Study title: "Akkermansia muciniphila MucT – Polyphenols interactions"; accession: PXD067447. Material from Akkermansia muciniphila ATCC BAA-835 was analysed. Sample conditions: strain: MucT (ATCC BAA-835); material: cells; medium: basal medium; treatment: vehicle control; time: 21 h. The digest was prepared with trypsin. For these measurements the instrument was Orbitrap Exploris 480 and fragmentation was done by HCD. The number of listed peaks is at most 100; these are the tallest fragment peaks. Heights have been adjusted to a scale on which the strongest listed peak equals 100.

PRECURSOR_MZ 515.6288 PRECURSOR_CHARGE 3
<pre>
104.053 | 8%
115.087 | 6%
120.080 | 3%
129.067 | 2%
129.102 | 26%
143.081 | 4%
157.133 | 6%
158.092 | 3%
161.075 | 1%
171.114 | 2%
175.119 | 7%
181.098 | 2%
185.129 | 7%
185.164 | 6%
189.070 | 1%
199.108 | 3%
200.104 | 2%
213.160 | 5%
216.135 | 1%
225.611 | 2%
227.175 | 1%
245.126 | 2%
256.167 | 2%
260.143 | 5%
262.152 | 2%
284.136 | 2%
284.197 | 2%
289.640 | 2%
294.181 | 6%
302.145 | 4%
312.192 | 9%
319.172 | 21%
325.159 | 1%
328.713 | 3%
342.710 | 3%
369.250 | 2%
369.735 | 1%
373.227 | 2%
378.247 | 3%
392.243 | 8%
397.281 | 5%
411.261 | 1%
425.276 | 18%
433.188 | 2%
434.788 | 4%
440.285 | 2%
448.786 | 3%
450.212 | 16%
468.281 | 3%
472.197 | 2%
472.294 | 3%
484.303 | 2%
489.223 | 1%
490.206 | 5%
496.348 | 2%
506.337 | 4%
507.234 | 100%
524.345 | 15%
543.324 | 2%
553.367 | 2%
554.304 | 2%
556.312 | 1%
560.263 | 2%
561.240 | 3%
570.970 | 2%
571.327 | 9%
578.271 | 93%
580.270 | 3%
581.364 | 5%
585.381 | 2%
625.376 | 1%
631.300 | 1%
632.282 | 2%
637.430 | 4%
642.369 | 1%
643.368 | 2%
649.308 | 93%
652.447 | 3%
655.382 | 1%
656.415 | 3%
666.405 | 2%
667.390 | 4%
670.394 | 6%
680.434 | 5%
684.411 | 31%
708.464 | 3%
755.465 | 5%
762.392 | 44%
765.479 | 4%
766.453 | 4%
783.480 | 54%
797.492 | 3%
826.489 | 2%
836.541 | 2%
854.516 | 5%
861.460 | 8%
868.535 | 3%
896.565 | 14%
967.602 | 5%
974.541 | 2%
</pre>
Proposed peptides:
- MKPTLLVLAAGMGSR: 0.90
- KMPTLLVLAAGMGSR: 0.05
PTMs: none
Elemental formula: C67H121N19O18S2
Theoretical neutral mass: 1543.8578 Da
Error: +4.4 ppm
Cleavages seen: 11 of 14
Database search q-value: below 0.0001
Taxon: Akkermansia muciniphila
Precursor neutral mass: 1543.865 Da
Order taken from the database: M1-K2, P3-L5
Peak identities for the first candidate: 175.12 y1, 262.15 y2, 319.17 y3, 450.21 y4, 225.61 y4^2, 507.23 y5, 578.27 y6, 289.64 y6^2, 649.31 y7, 325.16 y7^2, 762.39 y8, 861.46 y9, 974.54 y10, 643.37 y13^2, 260.14 b2, 571.33 b5, 684.41 b6, 342.71 b6^2, 783.48 b7, 392.24 b7^2, 896.57 b8, 448.79 b8^2, 967.60 b9, 484.30 b9^2, 642.37 b13^2, 158.09 y1-NH3, 245.13 y2-NH3, 302.15 y3-NH3, 433.19 y4-NH3, 489.22 y5-H2O, 490.21 y5-NH3, 560.26 y6-H2O, 561.24 y6-NH3, 631.30 y7-H2O, 632.28 y7-NH3, 554.30 b5-NH3, 666.41 b6-H2O, 667.39 b6-NH3, 766.45 b7-NH3, 656.42 a6, 115.09 AA-CO internal, 129.07 AG internal, 143.08 AA internal, 157.13 LA-CO internal, 161.08 GM-CO internal, 171.11 PT-CO internal, 181.10 PT-H2O internal, 185.13 LA internal, 185.16 LV-CO internal, 189.07 GM internal, 199.11 PT internal, 200.10 AAG internal, 213.16 LV internal, 227.18 LL internal, 256.17 LAA internal, 284.20 VLA internal, 294.18 PTL-H2O internal, 312.19 PTL internal, 397.28 LVLA internal, 425.28 PTLL internal, 440.29 KPTL internal, 524.35 PTLLV internal, 637.43 PTLLVL internal, 104.05 immonium M